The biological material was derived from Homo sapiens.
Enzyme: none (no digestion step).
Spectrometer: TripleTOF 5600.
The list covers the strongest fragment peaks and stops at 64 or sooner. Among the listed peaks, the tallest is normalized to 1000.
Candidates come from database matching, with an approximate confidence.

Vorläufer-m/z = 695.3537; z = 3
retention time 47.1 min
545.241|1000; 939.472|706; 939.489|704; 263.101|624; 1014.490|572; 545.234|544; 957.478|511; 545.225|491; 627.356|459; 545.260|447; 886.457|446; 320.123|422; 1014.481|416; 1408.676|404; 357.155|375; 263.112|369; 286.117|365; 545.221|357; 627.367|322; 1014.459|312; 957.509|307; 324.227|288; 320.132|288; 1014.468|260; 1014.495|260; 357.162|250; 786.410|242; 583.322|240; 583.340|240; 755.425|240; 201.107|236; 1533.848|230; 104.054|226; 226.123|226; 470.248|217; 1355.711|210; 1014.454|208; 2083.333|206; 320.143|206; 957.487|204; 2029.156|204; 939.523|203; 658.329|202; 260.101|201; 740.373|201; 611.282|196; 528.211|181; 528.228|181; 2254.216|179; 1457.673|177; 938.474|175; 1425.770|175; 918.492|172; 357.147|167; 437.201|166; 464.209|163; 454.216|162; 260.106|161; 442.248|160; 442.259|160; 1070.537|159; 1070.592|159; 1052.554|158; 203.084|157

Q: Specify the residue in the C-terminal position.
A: M, that is, methionine.

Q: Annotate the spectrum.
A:
104.054 imm(M)
203.084 b2
260.106 int. MGA
263.101 y2
286.117 b3-18
320.123 y3
324.227 int. PLL
357.162 int. PMGA
470.248 int. PMGAL
528.211 y5-17
545.241 y5
583.322 int. PLLMQ
627.356 b6
658.329 y6
740.373 b7-18
786.410 y8
886.457 b8
939.472 b9-18
957.487 b9
1014.481 y10
1052.554 b10-18
1070.592 b10
1355.711 b13
1408.676 b14-18
1457.673 y14

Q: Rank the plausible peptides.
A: MATPLLMQALPMGALPQGPM[Oxidation]
Chance of being right: 98%